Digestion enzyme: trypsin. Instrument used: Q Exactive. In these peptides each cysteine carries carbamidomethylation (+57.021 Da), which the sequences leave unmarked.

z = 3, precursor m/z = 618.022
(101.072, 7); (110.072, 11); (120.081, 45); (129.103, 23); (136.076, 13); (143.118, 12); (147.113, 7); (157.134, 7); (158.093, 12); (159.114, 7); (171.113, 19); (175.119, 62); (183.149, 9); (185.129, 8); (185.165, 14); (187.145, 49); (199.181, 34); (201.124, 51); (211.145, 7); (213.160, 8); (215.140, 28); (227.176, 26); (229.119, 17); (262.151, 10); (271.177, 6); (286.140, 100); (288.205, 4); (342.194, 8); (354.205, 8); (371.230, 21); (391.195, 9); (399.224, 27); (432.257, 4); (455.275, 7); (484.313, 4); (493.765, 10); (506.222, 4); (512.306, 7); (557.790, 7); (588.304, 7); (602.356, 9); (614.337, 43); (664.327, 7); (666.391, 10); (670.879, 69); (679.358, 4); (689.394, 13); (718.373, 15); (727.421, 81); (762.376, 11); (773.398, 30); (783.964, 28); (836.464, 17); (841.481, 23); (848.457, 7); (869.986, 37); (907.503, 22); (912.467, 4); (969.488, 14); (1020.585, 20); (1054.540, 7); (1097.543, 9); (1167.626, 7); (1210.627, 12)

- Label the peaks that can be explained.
  immonium Q: 101.072
a2: 143.118
y1-17: 158.093
b2: 171.113
y1: 175.119
int VI-28: 185.165
int IL-28: 199.181
int DI-28: 201.124
int VI: 213.160
int IL: 227.176
int DI: 229.119
y2-17: 271.177
b3: 286.140
y2: 288.205
a4: 371.230
b4: 399.224
int LQGR: 455.275
a5: 484.313
y8^2+: 493.765
b5: 512.306
y9^2+: 557.790
y10^2+: 614.337
y11^2+: 670.879
y12^2+: 727.421
y6: 773.398
y13^2+: 783.964
y14^2+: 841.481
y15^2+: 869.986
y7-17: 912.467
y8-17: 969.488
y9-17: 1097.543
y10-17: 1210.627

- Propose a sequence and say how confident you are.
  * LGDILILQGRPCQ(+0.98)VIR: probable, 95%

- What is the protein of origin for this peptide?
  Woronin body major protein (hex-1, P87252), residues 42 to 57.

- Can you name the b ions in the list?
  b2, b3, b4 and b5.